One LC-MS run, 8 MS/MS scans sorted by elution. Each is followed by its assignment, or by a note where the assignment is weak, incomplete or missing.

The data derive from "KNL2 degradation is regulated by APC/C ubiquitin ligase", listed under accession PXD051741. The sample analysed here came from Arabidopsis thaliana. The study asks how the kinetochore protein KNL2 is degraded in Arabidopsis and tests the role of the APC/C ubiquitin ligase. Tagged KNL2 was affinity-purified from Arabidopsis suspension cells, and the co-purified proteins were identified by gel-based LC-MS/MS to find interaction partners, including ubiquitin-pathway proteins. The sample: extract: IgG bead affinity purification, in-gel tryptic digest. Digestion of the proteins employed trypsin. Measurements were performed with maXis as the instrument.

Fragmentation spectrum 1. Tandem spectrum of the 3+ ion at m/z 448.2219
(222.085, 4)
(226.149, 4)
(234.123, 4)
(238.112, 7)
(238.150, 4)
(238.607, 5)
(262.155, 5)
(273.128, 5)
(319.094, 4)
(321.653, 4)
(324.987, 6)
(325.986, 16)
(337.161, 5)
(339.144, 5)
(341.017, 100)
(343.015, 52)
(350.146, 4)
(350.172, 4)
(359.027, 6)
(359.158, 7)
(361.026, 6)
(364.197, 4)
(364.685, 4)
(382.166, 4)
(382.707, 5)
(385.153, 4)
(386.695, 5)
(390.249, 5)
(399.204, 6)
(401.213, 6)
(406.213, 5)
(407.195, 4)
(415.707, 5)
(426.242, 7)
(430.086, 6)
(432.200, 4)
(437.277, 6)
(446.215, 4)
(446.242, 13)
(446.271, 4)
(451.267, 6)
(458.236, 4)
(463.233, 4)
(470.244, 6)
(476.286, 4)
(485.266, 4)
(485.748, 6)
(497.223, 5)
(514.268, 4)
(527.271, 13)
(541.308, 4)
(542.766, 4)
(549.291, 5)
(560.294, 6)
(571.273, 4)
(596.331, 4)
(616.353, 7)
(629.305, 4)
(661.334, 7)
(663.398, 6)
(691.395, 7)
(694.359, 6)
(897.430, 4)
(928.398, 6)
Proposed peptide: SPIQNFEQHSR
Certainty: highly likely
Ion assignments: 262.155 = y2+, 399.204 = y3+, 527.271 = y4+, 426.242 = b4+, 571.273 = y9-NH3++

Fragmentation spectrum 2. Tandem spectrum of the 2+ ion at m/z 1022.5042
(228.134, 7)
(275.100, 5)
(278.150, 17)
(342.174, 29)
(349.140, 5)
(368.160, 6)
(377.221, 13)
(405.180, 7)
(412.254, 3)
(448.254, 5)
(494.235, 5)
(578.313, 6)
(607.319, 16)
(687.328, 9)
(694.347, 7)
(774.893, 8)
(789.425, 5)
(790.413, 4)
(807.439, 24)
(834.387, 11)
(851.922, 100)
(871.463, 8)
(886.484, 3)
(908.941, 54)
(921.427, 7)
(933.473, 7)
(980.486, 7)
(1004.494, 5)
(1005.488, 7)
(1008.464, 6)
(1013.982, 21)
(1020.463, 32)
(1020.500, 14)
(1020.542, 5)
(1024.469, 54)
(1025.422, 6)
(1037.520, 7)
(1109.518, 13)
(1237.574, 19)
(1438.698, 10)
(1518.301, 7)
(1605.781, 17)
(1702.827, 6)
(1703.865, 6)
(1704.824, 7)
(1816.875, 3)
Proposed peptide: VQNPPASIQTSENTEAVMK
Certainty: almost certain
Ion assignments: 278.150 = y2+, 377.221 = y3+, 448.254 = y4+, 921.427 = y8+, 1008.464 = y9+, 1109.518 = y10+, 1237.574 = y11+, 1605.781 = y15+, 1702.827 = y16+, 851.922 = y16++, 1816.875 = y17+, 908.941 = y17++, 228.134 = b2+, 342.174 = b3+, 607.319 = b6+, 694.347 = b7+, 807.439 = b8+, 789.425 = b8-H2O+, 790.413 = b8-NH3+, 1013.982 = precursor-NH3++

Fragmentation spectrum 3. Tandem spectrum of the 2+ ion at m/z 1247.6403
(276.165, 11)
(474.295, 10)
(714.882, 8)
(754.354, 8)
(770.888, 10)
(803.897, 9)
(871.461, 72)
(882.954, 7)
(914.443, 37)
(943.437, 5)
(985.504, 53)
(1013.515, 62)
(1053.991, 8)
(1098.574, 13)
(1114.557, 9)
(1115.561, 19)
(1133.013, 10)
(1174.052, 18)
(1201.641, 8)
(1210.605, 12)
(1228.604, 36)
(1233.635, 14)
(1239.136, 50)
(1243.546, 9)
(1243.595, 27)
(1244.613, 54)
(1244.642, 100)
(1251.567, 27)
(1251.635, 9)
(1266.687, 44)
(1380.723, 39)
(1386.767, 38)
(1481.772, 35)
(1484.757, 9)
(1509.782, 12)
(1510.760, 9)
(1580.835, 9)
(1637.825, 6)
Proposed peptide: LLEEASEAAVTNPALNPNGEVVTR
Certainty: highly likely
Ion assignments: 276.165 = y2+, 474.295 = y4+, 871.461 = y8+, 985.504 = y9+, 1098.574 = y10+, 1266.687 = y12+, 1380.723 = y13+, 1481.772 = y14+, 1580.835 = y15+, 914.443 = b9+, 1013.515 = b10+, 1114.557 = b11+, 1228.604 = b12+, 1509.782 = b15+, 754.354 = b7-H2O+, 1210.605 = b12-H2O+, 1239.136 = precursor-NH3++

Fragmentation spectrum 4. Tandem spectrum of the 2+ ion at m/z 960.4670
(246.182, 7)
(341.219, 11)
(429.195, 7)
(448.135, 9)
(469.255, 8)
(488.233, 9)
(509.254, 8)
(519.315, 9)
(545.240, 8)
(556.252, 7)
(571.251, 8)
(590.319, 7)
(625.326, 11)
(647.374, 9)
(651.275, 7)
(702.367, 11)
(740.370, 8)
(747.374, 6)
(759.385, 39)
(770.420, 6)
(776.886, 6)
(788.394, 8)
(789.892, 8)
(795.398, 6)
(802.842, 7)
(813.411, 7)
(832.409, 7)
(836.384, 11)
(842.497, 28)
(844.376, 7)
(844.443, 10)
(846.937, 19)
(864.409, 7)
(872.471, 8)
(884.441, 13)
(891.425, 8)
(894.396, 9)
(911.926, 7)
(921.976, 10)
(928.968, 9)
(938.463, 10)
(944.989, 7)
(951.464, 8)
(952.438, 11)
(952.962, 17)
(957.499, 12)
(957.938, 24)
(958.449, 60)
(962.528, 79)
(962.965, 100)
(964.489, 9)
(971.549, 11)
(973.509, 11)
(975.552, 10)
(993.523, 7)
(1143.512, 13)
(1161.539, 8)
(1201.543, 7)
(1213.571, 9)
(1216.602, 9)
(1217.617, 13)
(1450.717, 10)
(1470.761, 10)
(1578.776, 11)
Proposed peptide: AEVEQFENTIGPLTDEK
Certainty: highly likely
Ion assignments: 702.367 = y6+, 759.385 = y7+, 872.471 = y8+, 973.509 = y9+, 1216.602 = y11+, 429.195 = b4+, 1161.539 = b10+, 1201.543 = b11-NH3+, 951.464 = precursor-H2O++

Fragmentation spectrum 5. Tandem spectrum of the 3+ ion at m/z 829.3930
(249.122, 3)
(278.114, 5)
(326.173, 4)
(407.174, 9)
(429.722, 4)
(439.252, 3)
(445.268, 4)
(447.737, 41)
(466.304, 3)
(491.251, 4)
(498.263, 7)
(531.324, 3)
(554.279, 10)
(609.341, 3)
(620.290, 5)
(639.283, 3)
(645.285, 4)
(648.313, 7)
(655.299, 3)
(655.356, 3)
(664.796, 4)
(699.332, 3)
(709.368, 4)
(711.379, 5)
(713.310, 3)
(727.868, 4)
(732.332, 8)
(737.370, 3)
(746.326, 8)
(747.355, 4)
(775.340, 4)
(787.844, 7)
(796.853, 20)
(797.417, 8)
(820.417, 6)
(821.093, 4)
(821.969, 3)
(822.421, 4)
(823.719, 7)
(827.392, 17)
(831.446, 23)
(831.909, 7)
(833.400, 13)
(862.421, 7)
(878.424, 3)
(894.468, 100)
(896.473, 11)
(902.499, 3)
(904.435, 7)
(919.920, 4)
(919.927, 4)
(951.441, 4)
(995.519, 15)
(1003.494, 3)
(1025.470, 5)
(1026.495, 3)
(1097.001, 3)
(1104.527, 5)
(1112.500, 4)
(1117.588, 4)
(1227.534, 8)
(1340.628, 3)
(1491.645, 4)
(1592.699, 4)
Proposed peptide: FMQQLWHQNDYTPSTSSFLR
Certainty: highly likely
Ion assignments: 609.341 = y5+, 797.417 = y7+, 894.468 = y8+, 447.737 = y8++, 995.519 = y9+, 498.263 = y9++, 919.927 = y15++, 1104.527 = y18++, 407.174 = b3+, 648.313 = b5+, 664.796 = b10++, 1491.645 = b11+, 746.326 = b11++, 1592.699 = b12+, 796.853 = b12++, 787.844 = b12-H2O++, 823.719 = precursor-NH3+++

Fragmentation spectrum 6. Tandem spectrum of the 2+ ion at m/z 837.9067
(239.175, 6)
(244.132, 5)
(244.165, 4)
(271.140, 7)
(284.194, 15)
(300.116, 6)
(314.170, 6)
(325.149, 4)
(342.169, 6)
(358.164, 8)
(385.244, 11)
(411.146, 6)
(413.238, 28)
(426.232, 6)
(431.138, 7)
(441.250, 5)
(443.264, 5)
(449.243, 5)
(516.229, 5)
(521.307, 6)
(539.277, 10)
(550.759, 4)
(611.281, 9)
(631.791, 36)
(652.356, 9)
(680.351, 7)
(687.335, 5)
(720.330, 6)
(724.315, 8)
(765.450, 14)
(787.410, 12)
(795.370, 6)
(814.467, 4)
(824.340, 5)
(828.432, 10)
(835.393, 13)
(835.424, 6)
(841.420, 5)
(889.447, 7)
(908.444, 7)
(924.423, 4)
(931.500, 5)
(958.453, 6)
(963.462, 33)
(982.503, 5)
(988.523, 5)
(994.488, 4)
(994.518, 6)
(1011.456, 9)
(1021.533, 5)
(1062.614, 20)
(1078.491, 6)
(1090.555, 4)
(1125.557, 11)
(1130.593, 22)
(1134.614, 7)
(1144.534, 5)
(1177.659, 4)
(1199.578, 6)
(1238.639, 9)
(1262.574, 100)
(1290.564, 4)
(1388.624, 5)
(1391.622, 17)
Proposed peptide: VAIEPSDPADMSALMK
Certainty: highly likely
Ion assignments: 680.351 = y6+, 795.370 = y7+, 963.462 = y9+, 1078.491 = y10+, 1262.574 = y12+, 631.791 = y12++, 1391.622 = y13+, 284.194 = b3+, 413.238 = b4+, 385.244 = a4+, 300.116 = internal-PSD, 314.170 = internal-AIE
Probably mixed in: VPGNENPSILISFASK (2+, m/z 836.95): 611.281 = b6+, 765.450 = y7+, 908.444 = b9+, 1021.533 = b10+, 1062.614 = y10+, 1134.614 = b11+

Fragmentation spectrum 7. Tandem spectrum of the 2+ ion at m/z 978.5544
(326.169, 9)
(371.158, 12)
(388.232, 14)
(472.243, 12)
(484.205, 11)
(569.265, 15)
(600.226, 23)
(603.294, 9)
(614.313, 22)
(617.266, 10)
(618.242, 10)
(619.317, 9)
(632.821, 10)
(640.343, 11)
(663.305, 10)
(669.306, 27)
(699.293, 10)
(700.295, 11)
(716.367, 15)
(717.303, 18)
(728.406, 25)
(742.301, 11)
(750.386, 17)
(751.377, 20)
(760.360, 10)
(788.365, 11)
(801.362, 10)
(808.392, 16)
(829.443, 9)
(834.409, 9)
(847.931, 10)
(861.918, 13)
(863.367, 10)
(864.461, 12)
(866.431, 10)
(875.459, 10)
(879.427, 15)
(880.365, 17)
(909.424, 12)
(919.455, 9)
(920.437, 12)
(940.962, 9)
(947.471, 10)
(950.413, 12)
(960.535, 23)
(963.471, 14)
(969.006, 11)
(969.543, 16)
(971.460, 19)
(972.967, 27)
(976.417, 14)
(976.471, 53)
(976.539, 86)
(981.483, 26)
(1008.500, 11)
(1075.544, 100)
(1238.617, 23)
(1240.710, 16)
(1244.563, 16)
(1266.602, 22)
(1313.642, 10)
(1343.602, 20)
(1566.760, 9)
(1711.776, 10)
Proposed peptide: KFNLNVQAVNVLLDNVR
Certainty: about even
Ion assignments: 388.232 = y3+, 1240.710 = y11+, 969.543 = precursor-H2O++
Probably mixed in: ETSAGGDVYPVEPFFDPK (2+, m/z 977.96): 717.303 = b8+, 750.386 = y6+, 879.427 = y7+, 880.365 = b9+, 1075.544 = y9+, 1238.617 = y10+

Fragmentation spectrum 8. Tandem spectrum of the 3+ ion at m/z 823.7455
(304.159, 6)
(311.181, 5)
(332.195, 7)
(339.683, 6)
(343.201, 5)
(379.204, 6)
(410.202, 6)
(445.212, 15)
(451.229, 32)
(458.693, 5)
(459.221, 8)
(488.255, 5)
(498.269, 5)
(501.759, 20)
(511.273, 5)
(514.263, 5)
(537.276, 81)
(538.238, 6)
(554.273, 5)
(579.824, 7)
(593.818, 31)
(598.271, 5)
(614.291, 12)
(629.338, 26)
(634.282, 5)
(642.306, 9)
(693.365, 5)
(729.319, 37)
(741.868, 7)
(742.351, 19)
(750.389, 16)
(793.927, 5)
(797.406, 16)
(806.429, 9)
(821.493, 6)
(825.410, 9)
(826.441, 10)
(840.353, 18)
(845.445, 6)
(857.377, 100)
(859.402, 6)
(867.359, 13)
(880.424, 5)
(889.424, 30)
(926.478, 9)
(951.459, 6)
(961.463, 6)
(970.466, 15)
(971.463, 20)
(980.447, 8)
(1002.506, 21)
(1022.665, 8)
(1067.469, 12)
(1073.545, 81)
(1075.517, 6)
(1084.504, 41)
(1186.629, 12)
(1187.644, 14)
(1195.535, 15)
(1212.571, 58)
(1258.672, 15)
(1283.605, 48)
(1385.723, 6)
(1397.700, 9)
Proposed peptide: LRDEPMFLALAQNIQDYFER
Certainty: almost certain
Ion assignments: 304.159 = y2+, 451.229 = y3+, 614.291 = y4+, 729.319 = y5+, 857.377 = y6+, 970.466 = y7+, 1084.504 = y8+, 1212.571 = y9+, 1283.605 = y10+, 642.306 = y10++, 514.263 = b4+, 742.351 = b6+, 889.424 = b7+, 445.212 = b7++, 1002.506 = b8+, 501.759 = b8++, 1073.545 = b9+, 537.276 = b9++, 1186.629 = b10+, 593.818 = b10++, 629.338 = b11++, 1385.723 = b12+, 693.365 = b12++, 750.389 = b13++, 840.353 = y6-NH3+, 1067.469 = y8-NH3+, 1195.535 = y9-NH3+, 598.271 = y9-NH3++, 741.868 = b13-NH3++, 332.195 = internal-FLA